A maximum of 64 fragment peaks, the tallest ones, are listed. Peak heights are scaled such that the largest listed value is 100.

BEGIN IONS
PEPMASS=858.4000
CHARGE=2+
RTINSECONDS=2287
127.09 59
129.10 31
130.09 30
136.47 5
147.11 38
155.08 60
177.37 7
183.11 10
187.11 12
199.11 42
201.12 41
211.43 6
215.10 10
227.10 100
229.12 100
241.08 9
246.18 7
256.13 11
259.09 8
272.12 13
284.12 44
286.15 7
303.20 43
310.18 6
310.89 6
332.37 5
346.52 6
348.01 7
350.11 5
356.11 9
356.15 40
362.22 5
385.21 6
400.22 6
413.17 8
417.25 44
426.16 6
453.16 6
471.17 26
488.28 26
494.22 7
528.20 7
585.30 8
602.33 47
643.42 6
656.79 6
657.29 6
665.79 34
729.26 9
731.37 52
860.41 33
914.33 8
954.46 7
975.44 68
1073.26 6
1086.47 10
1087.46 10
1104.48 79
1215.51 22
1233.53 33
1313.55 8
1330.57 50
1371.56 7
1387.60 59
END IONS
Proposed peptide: LDVGPEEDEENANGVK via the M+1 peak
Estimated confidence: 0.99
Other possibilities: none close
Formula: C70H111N19O31; Calculated mass: 1713.7693 Da; Bond coverage: 14 of 15; Stretches of unproven order: L1-D2
Matched peaks:
127.09  GP-CO internal
129.10  y1-H2O
130.09  y1-NH3
147.11  y1
155.08  GP internal
187.11  DV-CO internal
199.11  PE-CO internal
201.12  a2
215.10  DV internal
227.10  PE internal
229.12  b2
241.08  EE-H2O internal
246.18  y2
259.09  EE internal
272.12  DVG internal
284.12  GPE internal
303.20  y3
310.18  b3-H2O
356.15  PEE internal
385.21  b4
400.22  y4-NH3
413.17  GPEE internal
417.25  y4
471.17  PEED internal
488.28  y5
585.30  y6-NH3
602.33  y6
656.79  y12-H2O++
657.29  y12-H2O++ 13C
665.79  y12++
729.26  PEEDEE internal
731.37  y7
860.41  y8
975.44  y9
1086.47  y10-H2O
1087.46  y10-NH3
1104.48  y10
1215.51  y11-H2O
1233.53  y11
1313.55  y12-NH3
1330.57  y12
1387.60  y13

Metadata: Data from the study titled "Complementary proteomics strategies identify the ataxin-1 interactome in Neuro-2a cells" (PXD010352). Source organism: Mus musculus. Sample details: strain: Neuro-2a; material: cell lysate pulldown; genotype: GFP-ataxin-1[85Q] expression; treatment: arsenite; dose: 300 uM; time: 1 h arsenite after 24 h transfection; extract: GFP-trap pulldown. Protein cleavage by trypsin. Note that the instrument was Q Exactive.